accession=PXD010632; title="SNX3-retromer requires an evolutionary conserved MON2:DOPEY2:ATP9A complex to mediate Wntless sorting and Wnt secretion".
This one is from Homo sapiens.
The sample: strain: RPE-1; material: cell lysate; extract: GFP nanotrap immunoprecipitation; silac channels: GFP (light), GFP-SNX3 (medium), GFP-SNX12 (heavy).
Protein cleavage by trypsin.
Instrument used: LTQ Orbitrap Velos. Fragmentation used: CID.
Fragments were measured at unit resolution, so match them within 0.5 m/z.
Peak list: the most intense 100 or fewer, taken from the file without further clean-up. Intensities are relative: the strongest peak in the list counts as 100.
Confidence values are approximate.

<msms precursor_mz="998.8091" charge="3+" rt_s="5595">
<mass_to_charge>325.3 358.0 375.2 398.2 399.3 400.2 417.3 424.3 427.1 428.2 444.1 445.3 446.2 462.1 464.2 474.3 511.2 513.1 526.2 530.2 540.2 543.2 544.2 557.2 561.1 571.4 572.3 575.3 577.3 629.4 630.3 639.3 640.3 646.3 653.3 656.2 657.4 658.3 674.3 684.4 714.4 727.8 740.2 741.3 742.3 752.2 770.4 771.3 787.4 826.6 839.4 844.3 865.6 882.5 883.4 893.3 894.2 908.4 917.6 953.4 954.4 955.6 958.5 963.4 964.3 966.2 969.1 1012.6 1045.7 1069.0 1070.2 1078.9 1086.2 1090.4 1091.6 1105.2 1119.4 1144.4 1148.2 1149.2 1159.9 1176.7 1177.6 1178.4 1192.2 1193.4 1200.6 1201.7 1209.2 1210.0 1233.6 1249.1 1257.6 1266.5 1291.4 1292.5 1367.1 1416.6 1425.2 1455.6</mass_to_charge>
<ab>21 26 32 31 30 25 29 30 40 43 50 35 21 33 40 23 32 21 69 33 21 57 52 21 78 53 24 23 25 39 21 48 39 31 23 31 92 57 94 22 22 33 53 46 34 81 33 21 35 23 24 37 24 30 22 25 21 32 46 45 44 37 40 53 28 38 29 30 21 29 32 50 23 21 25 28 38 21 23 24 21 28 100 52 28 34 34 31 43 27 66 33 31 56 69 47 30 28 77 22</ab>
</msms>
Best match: EDGNILGHKLE(+57.02)YNYNSHNVYIMADK (0.40) or EDGNILGH(+57.02)KLEYNYNSHNVYIMADK (0.25)
Observed mass: 2993.405 Da
Peak identities, assuming the first:
464.2: y4
577.3: y5
740.2: y6
839.4: y7
953.4: y8
1090.4: y9
1177.6: y10
1291.4: y11
727.8: y12(2+)
1233.6: y20(2+)
917.6: y23(3+)
1078.9: b18(2+)
1266.5: b21(2+)
1367.1: b23(2+)
1178.4: y10 iso1
1292.5: y11 iso1